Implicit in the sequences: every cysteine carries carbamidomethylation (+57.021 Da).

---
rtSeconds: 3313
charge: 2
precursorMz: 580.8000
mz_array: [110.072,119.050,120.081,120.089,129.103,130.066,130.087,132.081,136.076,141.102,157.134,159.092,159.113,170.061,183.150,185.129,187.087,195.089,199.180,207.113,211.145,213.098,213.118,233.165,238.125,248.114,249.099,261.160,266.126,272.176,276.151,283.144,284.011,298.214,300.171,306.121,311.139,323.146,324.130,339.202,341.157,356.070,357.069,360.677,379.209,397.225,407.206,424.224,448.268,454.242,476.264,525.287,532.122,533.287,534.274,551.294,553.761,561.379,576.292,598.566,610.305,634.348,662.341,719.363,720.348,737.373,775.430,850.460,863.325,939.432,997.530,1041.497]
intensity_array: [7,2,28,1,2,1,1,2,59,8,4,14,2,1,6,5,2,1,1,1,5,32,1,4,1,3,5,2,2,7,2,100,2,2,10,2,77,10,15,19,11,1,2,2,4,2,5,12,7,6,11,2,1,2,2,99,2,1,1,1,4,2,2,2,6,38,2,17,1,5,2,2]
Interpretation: YFLWPLQHG
Confidence: near certain
PTMs: none; Error: +3.4 ppm; Cleavages seen: 7 of 8; Order taken from the database: H8-G9
Peak annotations:
| m/z | ion |
|---|---|
| 283.144 | a2 |
| 551.294 | y5 |
| 311.139 | b2 |
| 136.076 | immonium Y |
| 737.373 | y6 |
| 213.098 | y2 |
| 120.081 | immonium F |
| 339.202 | internal-PLQ |
| 850.460 | y7 |
| 324.130 | y3-NH3 |
| 159.092 | immonium W |
| 424.224 | b3 |
| 476.264 | internal-PLQH |
| 341.157 | y3 |
| 300.171 | internal-LW |
| 323.146 | y3-H2O |
| 110.072 | immonium H |
| 272.176 | internal-LW-CO |
| 720.348 | y6-NH3 |
| 454.242 | y4 |
| 183.150 | internal-PL-CO |
| 211.145 | internal-PL |
| 610.305 | b4 |
| 379.209 | internal-LQH |
| 233.165 | internal-FL-CO |
| 360.677 | y6-NH3++ |
| 276.151 | y5++ |
| 997.530 | y8 |
| 397.225 | internal-LWP |
| 266.126 | internal-QH |
| 261.160 | internal-FL |
| 195.089 | y2-H2O |

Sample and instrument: The biological source of the sample is Homo sapiens. Fragmentation mode: HCD.